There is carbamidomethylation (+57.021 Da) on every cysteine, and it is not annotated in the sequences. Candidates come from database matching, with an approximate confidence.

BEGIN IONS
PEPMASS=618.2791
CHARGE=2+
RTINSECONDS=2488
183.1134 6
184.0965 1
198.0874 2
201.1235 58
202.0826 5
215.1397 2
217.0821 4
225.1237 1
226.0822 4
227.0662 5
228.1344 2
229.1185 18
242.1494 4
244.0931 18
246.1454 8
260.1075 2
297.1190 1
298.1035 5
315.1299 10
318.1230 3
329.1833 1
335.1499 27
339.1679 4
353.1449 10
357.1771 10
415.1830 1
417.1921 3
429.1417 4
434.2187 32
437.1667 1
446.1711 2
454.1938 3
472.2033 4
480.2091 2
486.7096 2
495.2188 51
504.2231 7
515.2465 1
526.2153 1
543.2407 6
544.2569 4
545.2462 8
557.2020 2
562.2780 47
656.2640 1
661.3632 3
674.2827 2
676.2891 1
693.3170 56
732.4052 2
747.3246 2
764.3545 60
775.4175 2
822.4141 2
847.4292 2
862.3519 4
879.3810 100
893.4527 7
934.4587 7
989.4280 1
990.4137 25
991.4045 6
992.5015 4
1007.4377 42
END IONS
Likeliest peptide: N(deam)LQDAMQVCR - 99%
Calculated monoisotopic mass: 1234.5434 Da
Precursor error: +0.2 ppm
Cleavages seen: 7 of 9
Protein match: T-complex protein 1 subunit gamma (CCT3, P49368)
Position in protein: 390-399
Organism: Homo sapiens
Precursor neutral mass: 1234.544 Da
Stretches of unproven order: N1-L2, C9-R10
Peak annotations: a2 (201.1235); internal-QV (228.1344); b2 (229.1185); internal-LQ (242.1494); internal-QD (244.0931); internal-MQ (260.1075); internal-QDA (315.1299); y2-NH3 (318.1230); a3 (329.1833); y2 (335.1499); b3-H2O (339.1679); b3 (357.1771); y3-NH3 (417.1921); y3 (434.2187); internal-QDAM (446.1711); b4-H2O (454.1938); b4 (472.2033); y8-H2O++ (495.2188); y8++ (504.2231); a5 (515.2465); b5-NH3 (526.2153); b5 (543.2407); y4-NH3 (545.2462); y4 (562.2780); b6 (674.2827); y5-NH3 (676.2891); y5 (693.3170); y6-NH3 (747.3246); y6 (764.3545); y7-NH3 (862.3519); y7 (879.3810); y8-H2O (989.4280); y8-NH3 (990.4137); y8 (1007.4377)

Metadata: Organism(s): Homo sapiens. The sample: run type: fraction series; material: cell lysate tryptic digest; method: 2D SCX-RP UHPLC-MS/MS, short gradients; fraction: SCX 5 mM salt step. The enzyme used for digestion was trypsin. Tandem mass spectra were obtained by HCD.